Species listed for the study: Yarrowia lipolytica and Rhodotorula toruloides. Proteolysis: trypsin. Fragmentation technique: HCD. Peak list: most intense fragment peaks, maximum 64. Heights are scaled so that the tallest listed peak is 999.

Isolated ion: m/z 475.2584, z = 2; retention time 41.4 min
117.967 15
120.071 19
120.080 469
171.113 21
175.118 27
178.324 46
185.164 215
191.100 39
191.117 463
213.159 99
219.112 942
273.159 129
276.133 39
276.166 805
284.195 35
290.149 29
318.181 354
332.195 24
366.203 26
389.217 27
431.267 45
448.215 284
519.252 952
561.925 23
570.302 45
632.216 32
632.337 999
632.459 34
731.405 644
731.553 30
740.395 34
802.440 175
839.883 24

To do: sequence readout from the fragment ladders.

The precursor has m/z 475.2584 and charge 2+, which gives a neutral mass of 948.502 Da.

Series: y; read from: C-terminus; start: water plus a proton (19.018):
y1 175.118: +156.100 = R
y2 276.166: +101.048 = T
y4 448.215: +172.049 = a gap consistent with D + G
y5 519.252: +71.037 = A
y6 632.337: +113.085 = L/I
y7 731.405: +99.068 = V
y8 802.440: +71.035 = A
From the last y ion up to MH+: 147.07 = F

The b series goes from the N-terminus, and its starting value is a proton (1.007):
b2 219.112: +218.105 = a gap consistent with A + F
b3 318.181: +99.069 = V
b4 431.267: +113.086 = L/I

Combined: FAVLA[172.049]TR. These steps give only the mass of each gap. Mass does not tell L from I, so L stands for either.

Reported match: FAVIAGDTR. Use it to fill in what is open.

- GD: calculated 172.048, observed 172.049
Total: 948.503 Da calculated, 948.502 Da from the precursor.

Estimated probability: 0.99
Peak identities: [(175.118, "y1"), (276.166, "y2"), (448.215, "y4"), (519.252, "y5"), (632.337, "y6"), (731.405, "y7"), (366.203, "y7 2+"), (802.440, "y8"), (219.112, "b2"), (318.181, "b3"), (431.267, "b4"), (191.117, "a2"), (171.113, "internal-AV"), (185.164, "internal-VI-CO"), (213.159, "internal-VI"), (284.195, "internal-AVI"), (120.080, "Imm-F")]